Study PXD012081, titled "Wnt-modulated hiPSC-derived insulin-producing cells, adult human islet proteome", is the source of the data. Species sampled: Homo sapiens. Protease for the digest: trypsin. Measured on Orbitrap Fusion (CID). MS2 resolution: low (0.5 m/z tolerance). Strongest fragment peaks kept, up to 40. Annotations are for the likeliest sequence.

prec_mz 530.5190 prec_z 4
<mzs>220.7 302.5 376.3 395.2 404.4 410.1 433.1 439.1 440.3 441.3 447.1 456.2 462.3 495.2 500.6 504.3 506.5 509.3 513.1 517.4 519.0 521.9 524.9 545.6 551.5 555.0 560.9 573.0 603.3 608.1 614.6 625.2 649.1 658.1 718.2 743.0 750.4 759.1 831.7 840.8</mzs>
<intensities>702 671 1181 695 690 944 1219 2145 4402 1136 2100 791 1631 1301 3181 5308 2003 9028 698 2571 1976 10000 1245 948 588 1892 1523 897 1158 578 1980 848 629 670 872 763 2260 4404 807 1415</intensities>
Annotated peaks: 504.3 is b2, 759.1 is b12^2, 440.3 is y4, 439.1 is b10^3, 447.1 is y8^2, 506.5 is b12^3, 614.6 is b9^2, 560.9 is b13^3, 840.8 is b13^2, 603.3 is y5, 441.3 is y4 iso1, 410.1 is b9^3, 718.2 is y6, 743.0 is y14-H2O^2, 220.7 is y4^2, 302.5 is y5^2
Best hit: (tmt)-HHIIGDNPNSSDYPAPR, strong
Modified residues: a TMT 6/10/11-plex tag on the N-terminus | Precursor mass error: +1.1 ppm | Intensity explained: 40% | Backbone bonds with an ion: 6 of 16 | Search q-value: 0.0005 | Source protein: Neurobeachin (NBEA, Q8NFP9) | Residues: 2757-2773 | Species: Homo sapiens | Measured neutral mass: 2118.047 Da | Residues whose order the peaks leave open: H1-H2, I3-N9, P14-R17